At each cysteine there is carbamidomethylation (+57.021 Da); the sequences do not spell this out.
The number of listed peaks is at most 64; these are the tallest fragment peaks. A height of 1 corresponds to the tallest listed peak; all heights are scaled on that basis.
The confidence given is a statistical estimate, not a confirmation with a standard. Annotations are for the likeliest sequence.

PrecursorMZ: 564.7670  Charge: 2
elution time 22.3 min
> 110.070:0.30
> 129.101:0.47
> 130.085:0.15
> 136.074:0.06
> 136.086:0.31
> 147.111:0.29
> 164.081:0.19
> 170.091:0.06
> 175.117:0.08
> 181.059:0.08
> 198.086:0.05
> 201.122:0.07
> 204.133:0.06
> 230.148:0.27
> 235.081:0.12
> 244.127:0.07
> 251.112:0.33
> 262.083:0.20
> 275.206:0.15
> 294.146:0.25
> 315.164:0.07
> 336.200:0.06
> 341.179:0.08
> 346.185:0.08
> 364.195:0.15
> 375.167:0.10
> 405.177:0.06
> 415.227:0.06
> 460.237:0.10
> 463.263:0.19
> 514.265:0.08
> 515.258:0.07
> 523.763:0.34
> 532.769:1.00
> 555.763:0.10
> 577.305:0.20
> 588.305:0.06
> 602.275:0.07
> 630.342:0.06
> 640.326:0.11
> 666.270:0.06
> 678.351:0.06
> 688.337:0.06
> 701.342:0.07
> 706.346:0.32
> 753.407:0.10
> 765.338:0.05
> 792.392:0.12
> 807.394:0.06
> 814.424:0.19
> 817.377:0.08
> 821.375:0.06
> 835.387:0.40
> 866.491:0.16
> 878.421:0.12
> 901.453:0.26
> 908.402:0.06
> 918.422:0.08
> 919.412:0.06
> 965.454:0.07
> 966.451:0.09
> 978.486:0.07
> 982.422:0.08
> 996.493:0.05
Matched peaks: 147.111 y1, 294.146 y2, 666.270 y5, 765.338 y6, 878.421 y7, 965.454 y8, 164.081 b1, 251.112 b2, 364.195 b3, 463.263 b4, 577.305 b5, 706.346 b6, 835.387 b7, 982.422 b8, 129.101 y1-H2O, 130.085 y1-NH3, 230.148 y2-CH4SO, 405.177 y3-H2O, 602.275 y5-CH4SO, 701.342 y6-CH4SO, 814.424 y7-CH4SO, 901.453 y8-CH4SO, 346.185 b3-H2O, 688.337 b6-H2O, 817.377 b7-H2O, 918.422 b8-CH4SO, 136.086 a1, 336.200 a3, 678.351 a6, 807.394 a7, 532.769 prec-CH4SO 2+, 555.763 prec-H2O 2+, 201.122 int. SL, 110.070 Imm-H, 966.451 y8 isotope
Putative peptide: [+26.0157]-HSLVNEEM[+15.9949]K
Posterior probability: 85%
Other contenders: something unlisted (15%)
Modified residues: an acetaldehyde adduct on the N-terminus and oxidation on M8
Calculated monoisotopic mass: 1127.5281 Da
Explained intensity: 70%
Protein's organism: Flavobacterium johnsoniae
Precursor neutral mass: 1127.519 Da

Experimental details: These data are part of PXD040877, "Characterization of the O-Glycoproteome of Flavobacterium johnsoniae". The sample was taken from Flavobacterium johnsoniae UW101. Recorded for this sample: strain: UW101; material: soluble fraction; extract: SDS-PAGE gel bands, trypsin digest. The protease used was trypsin. Which instrument? Orbitrap Fusion Lumos.